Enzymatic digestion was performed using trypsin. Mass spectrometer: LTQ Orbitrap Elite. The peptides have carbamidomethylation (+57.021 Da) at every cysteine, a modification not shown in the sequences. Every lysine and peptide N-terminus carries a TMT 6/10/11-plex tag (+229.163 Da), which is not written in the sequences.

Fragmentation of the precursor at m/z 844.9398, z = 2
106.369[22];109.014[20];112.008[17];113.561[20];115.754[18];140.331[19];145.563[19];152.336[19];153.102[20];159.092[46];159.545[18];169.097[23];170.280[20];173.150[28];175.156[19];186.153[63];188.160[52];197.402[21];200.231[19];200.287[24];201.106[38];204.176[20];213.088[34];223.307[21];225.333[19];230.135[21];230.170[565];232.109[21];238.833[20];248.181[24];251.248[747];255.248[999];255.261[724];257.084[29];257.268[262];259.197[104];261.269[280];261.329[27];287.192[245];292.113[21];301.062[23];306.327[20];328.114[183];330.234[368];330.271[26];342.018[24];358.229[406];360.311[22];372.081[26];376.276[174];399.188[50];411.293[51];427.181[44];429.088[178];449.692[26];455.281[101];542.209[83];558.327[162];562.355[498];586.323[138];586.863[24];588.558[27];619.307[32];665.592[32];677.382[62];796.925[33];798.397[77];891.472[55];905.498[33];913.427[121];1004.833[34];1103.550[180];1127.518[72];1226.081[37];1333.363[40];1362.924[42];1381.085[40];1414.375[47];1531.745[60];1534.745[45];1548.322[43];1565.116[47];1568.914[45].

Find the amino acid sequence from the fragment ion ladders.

The 2+ precursor ion, m/z 844.9398, has neutral mass 1687.865 Da.

Stepping through the y ions from the C-terminus, beginning from water plus a proton (19.018):
y1 376.276: +357.258 = K(+229.16)
y2 562.355: +186.079 = W
y3 677.382: +115.027 = D
y5 891.472: +214.090 = a gap, perhaps D + V
y7 1103.550: +212.078 = a gap, perhaps D + P
Remaining mass between the last y ion and MH+: 585.32 = a gap, not read here

b series, N-terminal end first, starting from the mass of a proton (1.007):
b1 287.192: +286.185 = G with the terminal +229.16
b2 358.229: +71.037 = A
b3 455.281: +97.052 = P
b4 586.323: +131.042 = M
b6 798.397: +212.074 = a gap, perhaps D + P
b7 913.427: +115.030 = D
b9 1127.518: +214.091 = a gap, perhaps D + V
From the last b ion to the whole peptide (MH+ - H2O): 543.34 = a gap, perhaps K(+229.16) + W

Between the cleavages of b 913.427 and y 677.382, by the precursor mass: 99.07 = V

That gives GAPM[212.074 Da]DVDWK; these steps do not settle the rest.

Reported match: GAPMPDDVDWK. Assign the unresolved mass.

212.074 = PD (calculated 212.080)
Calculated mass 1687.865 Da; observed 1687.865 Da.

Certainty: confident, 99%
Annotation:
376.276,y1+
562.355,y2+
677.382,y3+
891.472,y5+
1103.550,y7+
287.192,b1+
358.229,b2+
455.281,b3+
586.323,b4+
798.397,b6+
913.427,b7+
1127.518,b9+
259.197,a1+
330.234,a2+
558.327,a4+
328.114,int. PDD
427.181,int. PDDV
542.209,int. PDDVD
159.092,Imm-W
230.170,whole tag